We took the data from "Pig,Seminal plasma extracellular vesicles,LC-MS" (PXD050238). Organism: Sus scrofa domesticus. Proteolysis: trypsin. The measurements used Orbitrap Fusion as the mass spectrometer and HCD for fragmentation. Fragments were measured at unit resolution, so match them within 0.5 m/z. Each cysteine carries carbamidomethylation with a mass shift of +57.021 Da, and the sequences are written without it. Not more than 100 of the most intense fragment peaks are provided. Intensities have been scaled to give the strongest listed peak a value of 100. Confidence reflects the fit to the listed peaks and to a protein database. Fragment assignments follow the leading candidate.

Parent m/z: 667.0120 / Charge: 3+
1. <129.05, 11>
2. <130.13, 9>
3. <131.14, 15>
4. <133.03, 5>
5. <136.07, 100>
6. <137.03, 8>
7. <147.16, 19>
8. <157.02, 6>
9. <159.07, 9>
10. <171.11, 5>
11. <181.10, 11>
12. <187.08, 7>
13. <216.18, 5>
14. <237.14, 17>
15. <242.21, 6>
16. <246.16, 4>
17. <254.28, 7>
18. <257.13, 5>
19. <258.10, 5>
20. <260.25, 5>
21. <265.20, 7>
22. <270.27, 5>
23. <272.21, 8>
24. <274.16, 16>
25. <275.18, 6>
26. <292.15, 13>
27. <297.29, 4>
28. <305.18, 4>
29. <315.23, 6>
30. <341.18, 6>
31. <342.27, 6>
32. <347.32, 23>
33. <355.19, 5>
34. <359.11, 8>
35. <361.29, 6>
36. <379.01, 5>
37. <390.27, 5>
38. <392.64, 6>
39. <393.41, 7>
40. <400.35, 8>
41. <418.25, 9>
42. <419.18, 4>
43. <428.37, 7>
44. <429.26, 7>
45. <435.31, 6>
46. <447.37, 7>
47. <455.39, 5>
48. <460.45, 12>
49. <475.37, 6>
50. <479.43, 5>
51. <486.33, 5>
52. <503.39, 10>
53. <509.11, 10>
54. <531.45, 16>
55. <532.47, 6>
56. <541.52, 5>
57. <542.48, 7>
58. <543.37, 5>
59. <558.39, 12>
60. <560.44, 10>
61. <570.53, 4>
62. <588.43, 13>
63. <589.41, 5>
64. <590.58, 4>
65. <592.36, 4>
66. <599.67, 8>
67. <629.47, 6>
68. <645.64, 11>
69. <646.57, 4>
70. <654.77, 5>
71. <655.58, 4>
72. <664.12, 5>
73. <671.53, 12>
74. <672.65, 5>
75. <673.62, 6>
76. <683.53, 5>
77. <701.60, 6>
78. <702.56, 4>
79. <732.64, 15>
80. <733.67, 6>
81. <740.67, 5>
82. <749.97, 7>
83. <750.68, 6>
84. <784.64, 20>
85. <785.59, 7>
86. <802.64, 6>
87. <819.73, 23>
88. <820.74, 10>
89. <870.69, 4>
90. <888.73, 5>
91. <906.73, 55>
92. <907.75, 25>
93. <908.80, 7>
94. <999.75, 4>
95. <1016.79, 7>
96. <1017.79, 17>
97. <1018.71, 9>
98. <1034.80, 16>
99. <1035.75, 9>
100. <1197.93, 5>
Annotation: y1 (147.16) | y2 (260.25) | y3 (347.32) | y4 (460.45) | y6 (645.64) | y7 (732.64) | y8 (819.73) | y9 (906.73) | y10 (1034.80) | b2 (274.16) | b3 (361.29) | b4 (418.25) | b6 (588.43) | b7 (701.60) | y10-H2O²⁺ (509.11) | b4-H2O (400.35) | b7-H2O (683.53) | b8-H2O (784.64) | a5 (503.39) | a6 (560.44) | y5 or b5 (531.45) | imm Y (136.07) | b6 iso1 (589.41) | y6 iso1 (646.57) | y7 iso1 (733.67) | b8-H2O iso1 (785.59) | y8 iso1 (820.74) | y9 iso1 (907.75) | y10 iso1 (1035.75)
First choice: LCSGIGLTYQSSSNALSIK
Est. probability: 0.99
PTMs: only the fixed ones
Elemental formula: C85H143N23O30S
Calculated monoisotopic mass: 1998.0092 Da
Error: +2.5 ppm
Explained intensity: 50%
Backbone bonds with an ion: 14 of 18
Precursor neutral mass: 1998.014 Da
Residues the ladder does not order: L1-C2, I5-G6, T8-Y9, N14-A15